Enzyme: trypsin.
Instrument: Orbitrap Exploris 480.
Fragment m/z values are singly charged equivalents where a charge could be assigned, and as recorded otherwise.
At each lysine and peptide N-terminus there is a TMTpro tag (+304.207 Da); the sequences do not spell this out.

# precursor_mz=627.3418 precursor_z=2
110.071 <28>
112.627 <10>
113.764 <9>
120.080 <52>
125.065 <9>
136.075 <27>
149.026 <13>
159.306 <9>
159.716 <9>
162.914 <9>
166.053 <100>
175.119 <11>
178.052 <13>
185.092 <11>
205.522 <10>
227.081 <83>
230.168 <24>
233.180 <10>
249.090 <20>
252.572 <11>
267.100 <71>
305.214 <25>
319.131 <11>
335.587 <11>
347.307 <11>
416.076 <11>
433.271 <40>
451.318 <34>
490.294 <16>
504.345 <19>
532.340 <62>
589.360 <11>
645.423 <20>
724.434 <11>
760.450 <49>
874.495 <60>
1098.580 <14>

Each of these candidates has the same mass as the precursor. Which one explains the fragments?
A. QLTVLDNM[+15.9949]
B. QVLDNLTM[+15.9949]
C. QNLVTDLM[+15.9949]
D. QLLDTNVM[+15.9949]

B, QVLDNLTM[+15.9949]. b and y ions with a match: 2 for A, 7 for B, 2 for C and 2 for D.

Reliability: secure
Explained peaks: {"y1": 166.05, "y2-H2O": 249.09, "y2": 267.10, "intact tag": 305.21, "b1": 433.27, "a2": 504.35, "b2": 532.34, "b3": 645.42, "b4": 760.45, "b5": 874.50}